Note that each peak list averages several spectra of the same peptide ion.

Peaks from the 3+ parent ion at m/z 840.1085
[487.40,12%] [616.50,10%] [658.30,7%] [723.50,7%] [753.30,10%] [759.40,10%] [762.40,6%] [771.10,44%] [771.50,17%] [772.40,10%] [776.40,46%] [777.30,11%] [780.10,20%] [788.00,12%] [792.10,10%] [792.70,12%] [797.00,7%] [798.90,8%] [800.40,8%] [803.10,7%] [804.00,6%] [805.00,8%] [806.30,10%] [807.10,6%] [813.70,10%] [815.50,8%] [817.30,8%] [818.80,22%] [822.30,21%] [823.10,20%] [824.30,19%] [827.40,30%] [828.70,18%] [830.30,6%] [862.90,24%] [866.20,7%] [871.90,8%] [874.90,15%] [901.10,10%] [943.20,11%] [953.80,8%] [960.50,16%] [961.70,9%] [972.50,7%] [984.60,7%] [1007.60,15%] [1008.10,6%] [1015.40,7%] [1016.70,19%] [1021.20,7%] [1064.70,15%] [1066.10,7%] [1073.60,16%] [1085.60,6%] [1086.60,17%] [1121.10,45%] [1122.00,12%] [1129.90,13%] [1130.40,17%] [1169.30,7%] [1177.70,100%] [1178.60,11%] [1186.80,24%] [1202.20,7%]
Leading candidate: KLEEASIPAFTEEILAC(cam)ENLLK [confident, 99%]
Molecular formula: C112H184N26O37S | Intensity explained: 51% | Protein match: Uncharacterized protein C458.02c (SPAC458.02c, Q9P3W6) | Protein positions: 273-294 | Order not shown by the fragments: K1-S6, I7-F10, T11-E13, L15-A16, N19-K22
Fragment ions:
m/z 487.40: y4
m/z 616.50: y5
m/z 658.30: b6
m/z 723.50: b13²⁺
m/z 759.40: y6-NH3
m/z 771.10: b14-H2O²⁺
m/z 776.40: y6
m/z 777.30: y6 iso1
m/z 780.10: b14²⁺
m/z 827.40: b15-H2O²⁺
m/z 871.90: b16²⁺
m/z 943.20: b17-H2O²⁺
m/z 960.50: y8
m/z 1007.60: b18-H2O²⁺
m/z 1016.70: b18²⁺
m/z 1064.70: b19-H2O²⁺
m/z 1073.60: y9
m/z 1086.60: b10
m/z 1121.10: b20-H2O²⁺
m/z 1177.70: b21-H2O²⁺
m/z 1186.80: b21²⁺ or y21-H2O²⁺

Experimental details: Material from Schizosaccharomyces pombe was analysed. Fragmentation: CID. Expect fragment mass errors of up to 0.5 m/z.